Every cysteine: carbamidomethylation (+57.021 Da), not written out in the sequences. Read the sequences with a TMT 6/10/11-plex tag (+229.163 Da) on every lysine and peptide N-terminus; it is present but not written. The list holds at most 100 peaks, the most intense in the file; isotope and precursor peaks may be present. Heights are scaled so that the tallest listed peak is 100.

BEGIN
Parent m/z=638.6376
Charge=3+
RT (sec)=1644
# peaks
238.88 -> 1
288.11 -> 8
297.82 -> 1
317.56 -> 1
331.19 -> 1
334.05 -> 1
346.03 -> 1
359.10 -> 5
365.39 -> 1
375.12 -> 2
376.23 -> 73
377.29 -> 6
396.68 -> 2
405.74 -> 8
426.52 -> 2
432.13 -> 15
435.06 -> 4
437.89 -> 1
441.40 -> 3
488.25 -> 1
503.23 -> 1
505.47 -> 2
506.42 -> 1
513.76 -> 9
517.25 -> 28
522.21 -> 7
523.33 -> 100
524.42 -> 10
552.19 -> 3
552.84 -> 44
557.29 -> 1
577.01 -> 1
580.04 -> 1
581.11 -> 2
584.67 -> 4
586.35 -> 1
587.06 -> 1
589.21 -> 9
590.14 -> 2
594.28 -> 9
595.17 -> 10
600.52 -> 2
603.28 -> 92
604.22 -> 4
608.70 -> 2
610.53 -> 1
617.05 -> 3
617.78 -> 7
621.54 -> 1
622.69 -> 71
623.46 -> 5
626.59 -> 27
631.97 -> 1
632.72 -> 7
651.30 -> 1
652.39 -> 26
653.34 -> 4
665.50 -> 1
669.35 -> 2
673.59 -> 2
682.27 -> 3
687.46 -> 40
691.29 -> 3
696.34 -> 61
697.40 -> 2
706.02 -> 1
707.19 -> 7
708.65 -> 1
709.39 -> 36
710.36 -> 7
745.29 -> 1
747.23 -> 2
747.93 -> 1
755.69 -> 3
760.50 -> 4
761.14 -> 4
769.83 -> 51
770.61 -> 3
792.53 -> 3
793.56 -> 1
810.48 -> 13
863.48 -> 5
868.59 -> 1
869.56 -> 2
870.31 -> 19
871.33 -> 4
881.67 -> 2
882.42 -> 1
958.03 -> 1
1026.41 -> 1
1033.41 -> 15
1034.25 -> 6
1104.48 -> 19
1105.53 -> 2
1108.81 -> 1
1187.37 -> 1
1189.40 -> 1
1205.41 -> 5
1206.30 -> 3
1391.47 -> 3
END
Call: CDSDYYATGEFK
Posterior probability: 0.99
Modifications: only the fixed ones | Calculated monoisotopic mass: 1912.8919 Da | Mass error: -0.5 ppm | Matched intensity: 81% | Bond coverage: 8 of 11 | Source protein: Rieske domain-containing protein (Rfesd, Q8K2P6) | Position in protein: 140-151 | Precursor neutral mass: 1912.891 Da | Order not fixed by the main ion series: C1-D4
Ions assigned: y1 +K 376.23, y2 +F 523.33, y3 +E 652.39, y4 +G 709.39, y5 +T 810.48, y5^2 405.74, y6^2 +A 441.40, b4 707.19, b5 +Y 870.31, b6 +Y 1033.41, b6^2 517.25, b7 +A 1104.48, b7^2 552.84, b8 +T 1205.41, b8^2 603.28, b10 +GE 1391.47, b10^2 696.34, b11^2 +F 769.83, y4-H2O 691.29, y5-H2O 792.53, y6-H2O 863.48, y7-H2O^2 513.76, b8-H2O^2 594.28, b9-H2O^2 622.69, b10-H2O^2 687.46, precursor-H2O^3 632.72, y1 iso1 377.29, y2 iso1 524.42, y3 iso1 653.34, y4 iso1 710.36, y5-H2O iso1 793.56, b5 iso1 871.33, b6 iso1 1034.25, b7 iso1 1105.53, b8 iso1 1206.30

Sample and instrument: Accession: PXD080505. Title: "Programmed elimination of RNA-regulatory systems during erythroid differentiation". The study covers Homo sapiens and Mus musculus. Recorded for this sample: material: sorted blood reticulocytes; method: TMT multiplexed, SPS-MS3 with FAIMS; fraction: BPRP fraction 09. Digestion enzyme: trypsin. Fragmentation was carried out by CID. Expect fragment mass errors of up to 0.5 m/z.